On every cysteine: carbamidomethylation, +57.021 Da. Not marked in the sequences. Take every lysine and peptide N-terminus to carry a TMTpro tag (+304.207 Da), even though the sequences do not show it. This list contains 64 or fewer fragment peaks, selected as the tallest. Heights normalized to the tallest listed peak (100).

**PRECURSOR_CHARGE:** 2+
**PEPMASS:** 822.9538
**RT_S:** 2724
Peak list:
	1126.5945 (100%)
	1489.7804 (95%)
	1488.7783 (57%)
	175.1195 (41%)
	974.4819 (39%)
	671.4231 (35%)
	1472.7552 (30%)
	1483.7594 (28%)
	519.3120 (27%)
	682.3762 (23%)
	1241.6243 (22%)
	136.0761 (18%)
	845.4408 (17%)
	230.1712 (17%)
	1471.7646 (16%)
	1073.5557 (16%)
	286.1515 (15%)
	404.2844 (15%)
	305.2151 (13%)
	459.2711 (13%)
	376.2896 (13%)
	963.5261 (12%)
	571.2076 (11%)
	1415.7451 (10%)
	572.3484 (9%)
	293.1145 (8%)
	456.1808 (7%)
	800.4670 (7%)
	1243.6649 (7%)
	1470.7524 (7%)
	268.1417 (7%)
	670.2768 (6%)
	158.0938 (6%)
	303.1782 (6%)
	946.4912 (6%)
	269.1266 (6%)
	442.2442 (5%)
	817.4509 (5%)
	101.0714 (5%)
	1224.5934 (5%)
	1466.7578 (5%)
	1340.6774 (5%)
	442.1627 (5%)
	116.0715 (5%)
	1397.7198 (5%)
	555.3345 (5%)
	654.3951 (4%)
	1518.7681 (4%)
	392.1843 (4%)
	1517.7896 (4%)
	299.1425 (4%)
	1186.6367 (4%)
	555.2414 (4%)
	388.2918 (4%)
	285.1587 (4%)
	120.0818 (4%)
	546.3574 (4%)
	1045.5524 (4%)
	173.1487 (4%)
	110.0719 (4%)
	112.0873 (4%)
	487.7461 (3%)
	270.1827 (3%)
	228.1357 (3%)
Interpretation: VDYYEVLGVQR
Conf.: confident, 99%
Alternative assignments: none
Theoretical neutral mass: 1643.8844 Da
Share of listed intensity explained: 61%
Order not fixed by the main ion series: none
Ion assignments: 101.0714 [immonium Q]; 112.0873 [immonium R-NH3]; 136.0761 [immonium Y]; 158.0938 [y1-NH3]; 175.1195 [y1]; 228.1357 [int VQ]; 270.1827 [int VLG]; 285.1587 [int GVQ]; 286.1515 [y2-NH3]; 293.1145 [int YE]; 303.1782 [y2]; 305.2151 [tag ion]; 376.2896 [a1]; 392.1843 [int YEV]; 404.2844 [b1]; 442.1627 [int DYY]; 442.2442 [y4-NH3]; 456.1808 [int YYE]; 459.2711 [y4]; 519.3120 [b2]; 571.2076 [int DYYE]; 572.3484 [y5]; 654.3951 [y6-NH3]; 671.4231 [y6]; 682.3762 [b3]; 800.4670 [y7]; 817.4509 [a4]; 845.4408 [b4]; 946.4912 [a5]; 963.5261 [y8]; 974.4819 [b5]; 1045.5524 [a6]; 1073.5557 [b6]; 1126.5945 [y9]; 1186.6367 [b7]; 1224.5934 [y10-NH3]; 1241.6243 [y10]; 1243.6649 [b8]

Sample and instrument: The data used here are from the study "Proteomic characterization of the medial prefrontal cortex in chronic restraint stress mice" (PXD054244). Material from Mus musculus was analysed. Conditions of this sample: material: medial prefrontal cortex. Peptides were produced with trypsin as the protease. Measurements were performed with Orbitrap Fusion Lumos as the instrument.